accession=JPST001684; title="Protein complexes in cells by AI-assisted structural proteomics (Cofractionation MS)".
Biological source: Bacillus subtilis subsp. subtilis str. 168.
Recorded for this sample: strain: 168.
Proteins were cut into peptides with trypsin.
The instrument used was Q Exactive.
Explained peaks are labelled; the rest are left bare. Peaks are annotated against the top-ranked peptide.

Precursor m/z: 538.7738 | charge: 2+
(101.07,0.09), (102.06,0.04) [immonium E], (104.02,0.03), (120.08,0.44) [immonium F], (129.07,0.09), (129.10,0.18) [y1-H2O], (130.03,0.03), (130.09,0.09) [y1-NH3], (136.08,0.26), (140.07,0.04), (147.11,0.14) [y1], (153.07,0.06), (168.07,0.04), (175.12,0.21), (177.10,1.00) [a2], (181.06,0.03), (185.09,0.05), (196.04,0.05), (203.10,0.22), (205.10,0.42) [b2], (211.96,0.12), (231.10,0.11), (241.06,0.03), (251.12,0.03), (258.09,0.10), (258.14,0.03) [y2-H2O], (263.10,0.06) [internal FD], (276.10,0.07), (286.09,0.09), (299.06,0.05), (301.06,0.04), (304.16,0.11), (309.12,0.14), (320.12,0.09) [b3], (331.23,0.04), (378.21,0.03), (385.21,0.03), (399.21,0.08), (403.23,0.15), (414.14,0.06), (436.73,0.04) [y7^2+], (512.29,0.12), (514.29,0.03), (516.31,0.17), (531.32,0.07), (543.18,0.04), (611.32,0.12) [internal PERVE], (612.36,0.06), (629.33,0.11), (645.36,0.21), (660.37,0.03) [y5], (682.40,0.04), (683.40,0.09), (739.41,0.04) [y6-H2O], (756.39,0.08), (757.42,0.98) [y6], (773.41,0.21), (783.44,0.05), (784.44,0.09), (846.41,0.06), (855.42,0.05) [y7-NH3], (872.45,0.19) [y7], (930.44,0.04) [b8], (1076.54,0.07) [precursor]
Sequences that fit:
- GFDPERVEK, probability 99%
Matched intensity: 51%
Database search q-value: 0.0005
Neutral mass: 1075.533 Da